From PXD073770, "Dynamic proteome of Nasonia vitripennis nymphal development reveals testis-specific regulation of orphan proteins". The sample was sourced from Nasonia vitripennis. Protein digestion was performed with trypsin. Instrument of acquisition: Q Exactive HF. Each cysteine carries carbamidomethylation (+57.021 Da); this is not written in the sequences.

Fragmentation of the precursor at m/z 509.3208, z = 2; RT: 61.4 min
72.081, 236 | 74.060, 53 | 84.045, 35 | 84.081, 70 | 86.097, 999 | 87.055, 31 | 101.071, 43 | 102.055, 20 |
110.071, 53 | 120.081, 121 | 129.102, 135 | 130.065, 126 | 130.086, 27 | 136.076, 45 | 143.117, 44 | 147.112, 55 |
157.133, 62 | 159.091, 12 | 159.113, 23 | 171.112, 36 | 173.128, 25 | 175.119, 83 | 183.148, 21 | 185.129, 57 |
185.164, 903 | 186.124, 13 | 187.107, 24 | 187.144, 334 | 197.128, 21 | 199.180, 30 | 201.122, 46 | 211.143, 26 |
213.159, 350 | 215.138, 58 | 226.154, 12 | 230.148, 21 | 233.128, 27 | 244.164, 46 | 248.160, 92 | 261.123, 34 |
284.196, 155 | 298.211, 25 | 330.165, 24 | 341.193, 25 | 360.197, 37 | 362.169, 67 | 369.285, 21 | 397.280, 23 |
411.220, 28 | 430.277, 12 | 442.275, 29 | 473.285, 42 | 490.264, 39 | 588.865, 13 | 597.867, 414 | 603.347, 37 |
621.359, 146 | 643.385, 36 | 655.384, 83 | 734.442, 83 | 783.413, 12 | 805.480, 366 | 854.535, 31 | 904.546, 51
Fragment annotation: y1 = 147.11, y2 = 248.16, y3 = 411.22, y5 = 621.36, y6 = 734.44, y7 = 805.48, y8 = 904.55, b2 = 213.16, b3 = 284.20, b4 = 397.28, y1-H2O = 129.10, y1-NH3 = 130.09, y2-H2O = 230.15, y4-H2O = 490.26, y5-H2O = 603.35, a2 = 185.16, a4 = 369.29, internal-VA-CO = 143.12, internal-AI-CO = 157.13, internal-VA = 171.11, internal-LP-CO = 183.15, internal-AI = 185.13, internal-LP = 211.14, internal-PY-CO = 233.13, internal-PY = 261.12, internal-AIL = 298.21, internal-PYT = 362.17, imm V = 72.08, imm T = 74.06, imm K-NH3 = 84.08, imm L/I = 86.10, imm Y = 136.08
Peptide candidates:
1. IVAILPYTK | 0.99
Calculated mass: 1016.6270 Da; Mass error: +0.0 ppm; Protein match: Ras GTPase-activating protein 1 (A0A7M7Q9Z1); Stretches of unproven order: L5-P6